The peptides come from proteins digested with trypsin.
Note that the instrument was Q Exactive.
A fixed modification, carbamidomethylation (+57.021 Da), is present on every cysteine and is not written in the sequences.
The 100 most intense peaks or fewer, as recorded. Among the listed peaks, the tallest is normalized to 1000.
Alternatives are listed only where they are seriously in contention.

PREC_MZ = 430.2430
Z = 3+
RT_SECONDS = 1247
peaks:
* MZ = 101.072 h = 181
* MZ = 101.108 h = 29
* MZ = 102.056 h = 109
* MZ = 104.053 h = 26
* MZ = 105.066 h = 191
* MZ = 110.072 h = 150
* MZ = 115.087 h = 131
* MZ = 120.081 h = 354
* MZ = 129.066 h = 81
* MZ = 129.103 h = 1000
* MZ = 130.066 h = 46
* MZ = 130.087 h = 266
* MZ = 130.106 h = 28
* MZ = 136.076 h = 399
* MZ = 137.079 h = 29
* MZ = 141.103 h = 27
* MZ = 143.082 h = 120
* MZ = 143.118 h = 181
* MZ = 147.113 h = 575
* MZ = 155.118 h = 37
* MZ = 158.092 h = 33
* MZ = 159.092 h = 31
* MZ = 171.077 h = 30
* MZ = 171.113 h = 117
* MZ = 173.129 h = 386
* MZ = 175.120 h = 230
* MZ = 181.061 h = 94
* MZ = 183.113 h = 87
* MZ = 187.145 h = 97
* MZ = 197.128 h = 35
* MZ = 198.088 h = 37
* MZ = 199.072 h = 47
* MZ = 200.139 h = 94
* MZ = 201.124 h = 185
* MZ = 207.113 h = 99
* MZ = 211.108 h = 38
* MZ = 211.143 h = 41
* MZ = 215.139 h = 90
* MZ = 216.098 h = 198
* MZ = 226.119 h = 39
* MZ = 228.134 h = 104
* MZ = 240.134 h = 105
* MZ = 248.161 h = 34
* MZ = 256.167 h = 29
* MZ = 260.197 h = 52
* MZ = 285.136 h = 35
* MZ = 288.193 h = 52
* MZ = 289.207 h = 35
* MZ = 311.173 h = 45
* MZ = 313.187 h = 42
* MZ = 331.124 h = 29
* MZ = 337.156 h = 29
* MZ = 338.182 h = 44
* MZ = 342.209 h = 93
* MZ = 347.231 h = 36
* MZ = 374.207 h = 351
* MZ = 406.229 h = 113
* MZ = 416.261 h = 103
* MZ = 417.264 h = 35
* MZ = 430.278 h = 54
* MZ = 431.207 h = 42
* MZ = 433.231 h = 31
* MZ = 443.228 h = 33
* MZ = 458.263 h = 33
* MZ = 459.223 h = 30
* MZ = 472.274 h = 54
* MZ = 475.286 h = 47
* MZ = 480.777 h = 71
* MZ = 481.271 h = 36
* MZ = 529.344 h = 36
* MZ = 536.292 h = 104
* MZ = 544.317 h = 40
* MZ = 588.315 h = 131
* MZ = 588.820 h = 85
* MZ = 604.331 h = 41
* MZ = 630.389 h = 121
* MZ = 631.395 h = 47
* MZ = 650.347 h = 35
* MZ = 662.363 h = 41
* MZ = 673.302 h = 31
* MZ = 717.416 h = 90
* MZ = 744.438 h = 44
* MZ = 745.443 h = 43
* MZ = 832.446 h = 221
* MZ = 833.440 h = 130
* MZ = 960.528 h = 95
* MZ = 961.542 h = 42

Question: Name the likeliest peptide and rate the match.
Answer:
#1 ISQKDIEQSIK | 99%

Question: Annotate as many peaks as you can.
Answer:
101.07	imm Q
101.11	imm K
102.06	imm E
129.10	y1-H2O
130.09	y1-NH3
130.11	y1-H2O+i
147.11	y1
173.13	a2
183.11	b2-H2O
201.12	b2
260.20	y2
311.17	b3-H2O
347.23	y3
458.26	y4-NH3
459.22	int. SQKD
475.29	y4
480.78	y8^2
536.29	y9-NH3^2
588.32	y10^2
588.82	y10^2+i
604.33	y5
717.42	y6
832.45	y7
960.53	y8